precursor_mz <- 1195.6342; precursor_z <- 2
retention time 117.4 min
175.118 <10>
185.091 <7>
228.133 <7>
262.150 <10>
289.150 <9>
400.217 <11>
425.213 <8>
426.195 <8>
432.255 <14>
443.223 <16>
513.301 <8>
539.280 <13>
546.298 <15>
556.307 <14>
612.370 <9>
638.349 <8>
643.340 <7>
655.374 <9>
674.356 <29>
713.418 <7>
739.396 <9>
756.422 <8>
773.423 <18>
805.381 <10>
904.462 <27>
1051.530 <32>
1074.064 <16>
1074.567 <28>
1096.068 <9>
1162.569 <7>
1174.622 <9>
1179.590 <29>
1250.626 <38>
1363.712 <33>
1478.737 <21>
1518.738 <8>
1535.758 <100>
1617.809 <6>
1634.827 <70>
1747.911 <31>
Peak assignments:
y1 175.118
internal PS 185.091
internal VQ 228.133
y2 262.150
internal PSSK 400.217
y4 432.255
internal PSSKI 513.301
y5 546.298
internal PSSKIV 612.370
b6 643.340
y6 674.356
b7-NH3 739.396
b7 756.422
y7 773.423
y8 904.462
y9 1051.530
y20++ 1074.064
y20++ 13C 1074.567
y10-NH3 1162.569
y10 1179.590
y11 1250.626
y12 1363.712
y13 1478.737
y14-NH3 1518.738
y14 1535.758
y15 1634.827
y16 1747.911
Rank 1: (+43.01)-VTPSSKIVGDLAQFMVQNGLSR
Estimated confidence: weak
Close rivals: VTPSSK(+43.01)IVGDLAQFMVQNGLSR (weak)
Precursor neutral mass: 2389.254 Da

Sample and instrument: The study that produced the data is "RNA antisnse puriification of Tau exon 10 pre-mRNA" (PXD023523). Sample species: Homo sapiens. Recorded for this sample: strain: SH-SY5Y; material: cells; genotype: stably expressing Tau minigene; treatment: GAPDH mRNA probe pull-down (control); extract: RNA antisense purification after UV crosslinking. Digestion enzyme: trypsin. Which instrument and fragmentation? Q Exactive HF and HCD.